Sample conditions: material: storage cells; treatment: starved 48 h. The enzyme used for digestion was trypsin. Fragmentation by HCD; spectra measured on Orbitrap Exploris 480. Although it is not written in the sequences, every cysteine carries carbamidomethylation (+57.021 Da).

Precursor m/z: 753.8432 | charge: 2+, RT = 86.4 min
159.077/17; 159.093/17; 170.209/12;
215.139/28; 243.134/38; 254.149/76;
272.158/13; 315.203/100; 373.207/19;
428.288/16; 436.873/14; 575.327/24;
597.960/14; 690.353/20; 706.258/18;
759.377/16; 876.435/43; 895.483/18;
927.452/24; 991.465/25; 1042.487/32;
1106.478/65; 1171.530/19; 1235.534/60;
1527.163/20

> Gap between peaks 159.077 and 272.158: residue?
The gap equals 113.081 and corresponds to leucine or isoleucine (L/I), which has a residue mass of 113.084.

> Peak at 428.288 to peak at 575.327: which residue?
Subtraction gives 147.039, which matches the residue mass of methionine (M) with oxidation (147.035).

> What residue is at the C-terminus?
Lysine, written K.

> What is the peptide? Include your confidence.
GTLEDDWDM(+15.99)LPAK
Confidence: almost certain, 99%

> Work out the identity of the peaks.
b2 (159.077); imm W (159.093); TL internal (215.139); LE internal (243.134); b3-H2O (254.149); b3 (272.158); y3 (315.203); y4 (428.288); y5 (575.327); y6 (690.353); y7 (876.435); y8 (991.465); y9-CH4SO (1042.487); y9 (1106.478); y10-CH4SO (1171.530); y10 (1235.534)

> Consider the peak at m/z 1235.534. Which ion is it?
m/z 1235.534: y10, the last 10 residues (EDDWDMLPAK), charge 1+.